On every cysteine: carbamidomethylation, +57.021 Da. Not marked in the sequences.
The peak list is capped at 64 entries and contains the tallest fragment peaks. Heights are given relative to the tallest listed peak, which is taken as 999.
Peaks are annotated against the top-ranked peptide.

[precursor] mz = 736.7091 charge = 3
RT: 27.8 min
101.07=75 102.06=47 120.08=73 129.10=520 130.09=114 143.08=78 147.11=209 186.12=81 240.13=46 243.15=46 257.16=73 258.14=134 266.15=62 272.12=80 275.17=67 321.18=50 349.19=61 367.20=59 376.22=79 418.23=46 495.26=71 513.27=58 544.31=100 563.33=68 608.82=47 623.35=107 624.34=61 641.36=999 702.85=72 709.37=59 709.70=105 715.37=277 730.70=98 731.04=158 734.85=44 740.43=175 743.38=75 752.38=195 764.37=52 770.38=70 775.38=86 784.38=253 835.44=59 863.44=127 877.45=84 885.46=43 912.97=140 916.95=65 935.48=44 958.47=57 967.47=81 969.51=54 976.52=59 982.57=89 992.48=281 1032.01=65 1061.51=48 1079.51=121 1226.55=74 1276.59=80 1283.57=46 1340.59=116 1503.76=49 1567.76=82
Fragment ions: imm. Q at 101.07, imm. E at 102.06, imm. F at 120.08, y1-H2O at 129.10, y1-NH3 at 130.09, y1 at 147.11, int GK at 186.12, int GGK at 243.15, y2-H2O at 257.16, y2-NH3 at 258.14, int PPA at 266.15, y2 at 275.17, y6^2 at 321.18, int PPAT at 367.20, y3 at 376.22, int PPATQ at 495.26, y5 at 544.31, y12^2 at 608.82, y6-H2O at 623.35, y6-NH3 at 624.34, y6 at 641.36, p-CH4SO^3 at 715.37, p-H2O^3 at 730.70, p-NH3^3 at 731.04, b12^2 at 734.85, y7 at 740.43, b5 at 764.37, b13-H2O^2 at 775.38, b13^2 at 784.38, a6 at 835.44, b6 at 863.44, b16^2 at 916.95, b17-H2O^2 at 958.47, b17^2 at 967.47, y10 at 982.57, b7 at 992.48, b8-H2O at 1061.51, b8 at 1079.51, b9 at 1226.55, b11-CH4SO at 1276.59, b10 at 1283.57, b11 at 1340.59, b13-CH4SO at 1503.76, b13 at 1567.76
Proposed peptide: FLREW(+31.99)VESM(+15.99)GGKVPPATQK
Confidence: probable, 85%
Elemental formula: C98H154N26O30S; Calculated monoisotopic mass: 2207.1045 Da; Mass error: +0.4 ppm; Matched intensity: 79%; Bond coverage: 13 of 18; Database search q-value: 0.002; Observed mass: 2207.105 Da; Order not fixed by the main ion series: F1-W5, P15-A16

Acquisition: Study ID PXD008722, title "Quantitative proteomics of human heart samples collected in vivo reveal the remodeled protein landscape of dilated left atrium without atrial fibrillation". The sample material stems from Homo sapiens. Conditions of this sample: material: right atrium biopsy; clinical group: mitral valve regurgitation; fraction: 6. The protease used was trypsin. MS/MS on Q Exactive, fragmentation by HCD.